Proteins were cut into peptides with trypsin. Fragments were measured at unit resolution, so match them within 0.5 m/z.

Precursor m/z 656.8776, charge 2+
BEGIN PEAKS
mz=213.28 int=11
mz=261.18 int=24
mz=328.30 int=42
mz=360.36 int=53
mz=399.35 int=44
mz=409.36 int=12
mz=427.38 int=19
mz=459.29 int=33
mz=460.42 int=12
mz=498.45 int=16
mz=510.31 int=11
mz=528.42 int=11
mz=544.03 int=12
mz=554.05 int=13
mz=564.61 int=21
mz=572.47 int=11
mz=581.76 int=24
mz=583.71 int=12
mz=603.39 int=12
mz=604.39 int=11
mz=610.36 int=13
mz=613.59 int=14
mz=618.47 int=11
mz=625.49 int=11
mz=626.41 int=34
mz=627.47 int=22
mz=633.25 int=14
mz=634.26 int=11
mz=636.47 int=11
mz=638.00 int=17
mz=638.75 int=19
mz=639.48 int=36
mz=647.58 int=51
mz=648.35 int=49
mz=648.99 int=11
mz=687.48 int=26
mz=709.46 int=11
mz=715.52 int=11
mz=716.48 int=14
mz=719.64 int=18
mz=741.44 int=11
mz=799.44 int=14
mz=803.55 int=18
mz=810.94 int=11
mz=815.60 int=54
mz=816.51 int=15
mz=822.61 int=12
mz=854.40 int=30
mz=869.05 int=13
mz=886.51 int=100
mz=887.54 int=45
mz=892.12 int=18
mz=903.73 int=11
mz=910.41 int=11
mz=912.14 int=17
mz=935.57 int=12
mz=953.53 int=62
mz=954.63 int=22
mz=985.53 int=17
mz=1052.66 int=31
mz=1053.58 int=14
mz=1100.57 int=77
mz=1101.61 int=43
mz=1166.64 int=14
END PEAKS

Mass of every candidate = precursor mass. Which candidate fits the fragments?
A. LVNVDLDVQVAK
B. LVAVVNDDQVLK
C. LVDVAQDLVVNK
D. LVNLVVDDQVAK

Choice C (LVDVAQDLVVNK). The number of matched b and y ions is 5 for A, 5 for B, 19 for C and 4 for D.

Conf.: secure
Peak identities:
213.28	b2
261.18	y2
328.30	b3
360.36	y3
399.35	a4 or y7-18^2
409.36	b4-18
427.38	b4
459.29	y4
460.42	y4 M+1
498.45	b5
572.47	y5
626.41	b6
647.58	prec-18^2
687.48	y6
741.44	b7
815.60	y7
816.51	y7 M+1
854.40	b8
886.51	y8
887.54	y8 M+1
935.57	b9-18
953.53	b9
954.63	b9 M+1
985.53	y9
1052.66	b10
1053.58	b10 M+1
1100.57	y10
1101.61	y10 M+1
1166.64	b11